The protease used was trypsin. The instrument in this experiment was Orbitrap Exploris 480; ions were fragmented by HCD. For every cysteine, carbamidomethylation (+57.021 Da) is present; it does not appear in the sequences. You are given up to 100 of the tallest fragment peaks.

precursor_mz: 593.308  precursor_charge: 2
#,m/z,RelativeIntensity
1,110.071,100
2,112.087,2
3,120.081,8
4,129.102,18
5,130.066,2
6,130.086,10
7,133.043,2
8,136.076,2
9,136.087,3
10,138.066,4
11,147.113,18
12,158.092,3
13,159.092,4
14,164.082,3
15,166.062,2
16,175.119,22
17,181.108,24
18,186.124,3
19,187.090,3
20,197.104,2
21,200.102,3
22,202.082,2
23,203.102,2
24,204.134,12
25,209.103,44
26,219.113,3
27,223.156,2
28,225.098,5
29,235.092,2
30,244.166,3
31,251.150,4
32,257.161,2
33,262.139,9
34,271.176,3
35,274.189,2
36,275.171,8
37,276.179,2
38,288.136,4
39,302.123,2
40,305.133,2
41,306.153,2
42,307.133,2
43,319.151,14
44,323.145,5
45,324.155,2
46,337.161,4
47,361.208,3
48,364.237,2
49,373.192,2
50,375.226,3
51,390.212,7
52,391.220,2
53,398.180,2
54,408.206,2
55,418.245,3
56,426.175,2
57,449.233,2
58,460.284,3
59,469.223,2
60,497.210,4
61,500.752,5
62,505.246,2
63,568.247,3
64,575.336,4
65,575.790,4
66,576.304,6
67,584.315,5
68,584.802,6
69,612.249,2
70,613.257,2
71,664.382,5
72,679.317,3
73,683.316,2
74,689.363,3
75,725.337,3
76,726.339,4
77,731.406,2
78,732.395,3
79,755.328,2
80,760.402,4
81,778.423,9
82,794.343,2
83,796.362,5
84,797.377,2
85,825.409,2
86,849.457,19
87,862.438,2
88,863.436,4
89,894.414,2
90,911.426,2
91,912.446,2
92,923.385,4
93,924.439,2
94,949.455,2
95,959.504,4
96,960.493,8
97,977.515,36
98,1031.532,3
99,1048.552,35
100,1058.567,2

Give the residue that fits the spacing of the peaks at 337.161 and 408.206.
The difference is 71.045, which corresponds to alanine (A), residue mass 71.037.

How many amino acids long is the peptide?
11 residues in total.

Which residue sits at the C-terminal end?
Arginine [R].

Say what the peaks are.
175.119 y1 +R, 274.189 y2 +V, 460.284 y4 +SV, 664.382 y6 +GF, 778.423 y7 +N, 849.457 y8 +A, 977.515 y9 +Q, 1048.552 y10 +A, 209.103 b2 +HA, 337.161 b3 +Q, 408.206 b4 +A, 726.339 b7 +NGF, 912.446 b9 +SV, 158.092 y1-NH3, 257.161 y2-NH3, 760.402 y7-H2O, 959.504 y9-H2O, 960.493 y9-NH3, 1031.532 y10-NH3, 319.151 b3-H2O, 398.180 b8-H2O++, 894.414 b9-H2O, 181.108 a2, 584.315 precursor-H2O++, 584.802 precursor-NH3++, 200.102 internal AQ, 110.071 imm. H, 112.087 imm. R-NH3, 120.081 imm. F

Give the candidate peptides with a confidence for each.
1) HAQANGFSVVR (very strong, 99%)